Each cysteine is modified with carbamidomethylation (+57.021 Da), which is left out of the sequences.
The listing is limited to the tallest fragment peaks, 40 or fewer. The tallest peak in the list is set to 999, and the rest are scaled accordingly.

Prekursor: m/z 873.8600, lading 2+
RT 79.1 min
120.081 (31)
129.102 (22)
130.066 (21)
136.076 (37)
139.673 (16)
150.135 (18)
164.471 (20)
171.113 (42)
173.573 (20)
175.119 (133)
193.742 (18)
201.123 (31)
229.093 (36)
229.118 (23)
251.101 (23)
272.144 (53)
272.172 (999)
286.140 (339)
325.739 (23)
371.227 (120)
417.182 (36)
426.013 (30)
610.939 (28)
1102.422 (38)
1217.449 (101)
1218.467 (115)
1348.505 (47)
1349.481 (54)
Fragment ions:
ion	m/z
Y immonium	136.076
b_2	171.113
y_1	175.119
int DL-CO	201.123
int DL	229.118
y_2	272.172
b_3	286.140
int GDLM	417.182
y_8	1102.422
y_9	1217.449
Ranking: {"LGDLMDYCYNDDPR": 0.99}
PTMs: only the fixed ones; Error: +1.7 ppm; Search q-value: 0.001; Precursor neutral mass: 1745.705 Da; Order not fixed by the main ion series: L1-G2, L4-M5, Y7-D12

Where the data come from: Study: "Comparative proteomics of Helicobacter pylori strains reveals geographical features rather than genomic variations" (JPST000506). Conditions of this sample: organism: Helicobacter pylori. Proteolytic enzyme: trypsin.